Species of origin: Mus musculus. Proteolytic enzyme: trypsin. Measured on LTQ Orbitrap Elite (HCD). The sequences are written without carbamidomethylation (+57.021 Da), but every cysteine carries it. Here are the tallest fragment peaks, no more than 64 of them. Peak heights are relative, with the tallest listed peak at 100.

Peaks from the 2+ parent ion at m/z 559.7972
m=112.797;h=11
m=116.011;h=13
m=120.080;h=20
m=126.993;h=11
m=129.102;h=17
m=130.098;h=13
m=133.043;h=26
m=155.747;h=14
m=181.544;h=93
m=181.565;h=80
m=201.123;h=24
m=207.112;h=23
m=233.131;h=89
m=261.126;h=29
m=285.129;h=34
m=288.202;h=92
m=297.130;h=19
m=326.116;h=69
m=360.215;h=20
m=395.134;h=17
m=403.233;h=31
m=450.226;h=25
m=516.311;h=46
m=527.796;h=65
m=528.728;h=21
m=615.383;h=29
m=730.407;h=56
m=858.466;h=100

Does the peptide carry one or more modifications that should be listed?
Yes, the peptide bears oxidation on M1.

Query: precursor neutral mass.
1117.580 Da, which is the difference m/z − 1.00728 multiplied by 2.

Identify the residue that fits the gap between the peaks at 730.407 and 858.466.
The residue matching the gap of 128.059 is glutamine (Q), residue mass 128.059.

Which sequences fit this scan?
M[+15.9949]LQDVLDLR
Posterior probability: 0.98

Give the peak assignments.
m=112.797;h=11 n/a
m=116.011;h=13 n/a
m=120.080;h=20 n/a
m=126.993;h=11 n/a
m=129.102;h=17 n/a
m=130.098;h=13 n/a
m=133.043;h=26 n/a
m=155.747;h=14 n/a
m=181.544;h=93 n/a
m=181.565;h=80 n/a
m=201.123;h=24 n/a
m=207.112;h=23 n/a
m=233.131;h=89 a2
m=261.126;h=29 b2
m=285.129;h=34 n/a
m=288.202;h=92 y2
m=297.130;h=19 n/a
m=326.116;h=69 n/a
m=360.215;h=20 n/a
m=395.134;h=17 n/a
m=403.233;h=31 y3
m=450.226;h=25 n/a
m=516.311;h=46 y4
m=527.796;h=65 precursor-CH4SO 2+
m=528.728;h=21 n/a
m=615.383;h=29 y5
m=730.407;h=56 y6
m=858.466;h=100 y7

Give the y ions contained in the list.
y2, y3, y4, y5, y6 and y7.

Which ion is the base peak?
The peak at m/z 858.466 is y7: the last 7 residues (QDVLDLR), charge 1+.

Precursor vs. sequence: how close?
The expected m/z is 559.7973, making the error -0.3 ppm.

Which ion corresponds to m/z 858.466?
What appears at m/z 858.466 is y7, namely the last 7 residues (QDVLDLR), charge 1+.